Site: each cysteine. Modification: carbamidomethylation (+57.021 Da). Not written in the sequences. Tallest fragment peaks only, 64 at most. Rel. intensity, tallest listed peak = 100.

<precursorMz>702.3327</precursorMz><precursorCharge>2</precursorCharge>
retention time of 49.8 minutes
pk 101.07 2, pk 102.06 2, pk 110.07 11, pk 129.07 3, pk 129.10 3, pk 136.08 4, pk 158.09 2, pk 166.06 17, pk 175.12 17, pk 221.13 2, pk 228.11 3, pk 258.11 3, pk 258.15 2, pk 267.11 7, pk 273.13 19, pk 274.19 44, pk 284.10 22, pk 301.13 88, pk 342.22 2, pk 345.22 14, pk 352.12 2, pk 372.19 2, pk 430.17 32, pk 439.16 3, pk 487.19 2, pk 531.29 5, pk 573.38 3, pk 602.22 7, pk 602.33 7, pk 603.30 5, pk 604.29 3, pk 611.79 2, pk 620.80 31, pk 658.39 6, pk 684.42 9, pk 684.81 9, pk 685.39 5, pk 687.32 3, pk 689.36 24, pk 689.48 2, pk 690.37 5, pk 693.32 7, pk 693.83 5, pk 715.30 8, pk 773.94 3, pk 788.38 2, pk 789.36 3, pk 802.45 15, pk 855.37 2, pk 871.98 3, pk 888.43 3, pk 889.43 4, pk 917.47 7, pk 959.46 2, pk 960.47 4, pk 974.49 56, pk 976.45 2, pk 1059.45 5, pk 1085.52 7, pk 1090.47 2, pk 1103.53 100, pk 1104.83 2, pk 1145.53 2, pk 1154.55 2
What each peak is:
175.12 y1
345.22 y3
531.29 y5
689.36 y7
917.47 y9
974.49 y10
1103.53 y11
620.80 y12(2+)
301.13 b2
430.17 b3
487.19 b4
602.22 b5
715.30 b6
1059.45 b10
158.09 y1-NH3
1085.52 y11-H2O
611.79 y12-H2O(2+)
855.37 b8-H2O
273.13 a2
693.32 parent-H2O(2+)
258.11 int. AAD
267.11 int. HE
439.16 int. HEGD
102.06 imm(E)
110.07 imm(H)
136.08 imm(Y)
Shortlist:
1. YHEGDISAADVAR | very strong
Calculated mass: 1402.6477 Da; Matched intensity: 69%; Bond coverage: 9 of 12; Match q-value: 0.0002; Observed mass: 1402.651 Da

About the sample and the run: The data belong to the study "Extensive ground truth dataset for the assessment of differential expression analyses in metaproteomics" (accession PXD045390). Digest: trypsin. The instrument was Orbitrap Exploris 480, and the fragmentation method was HCD.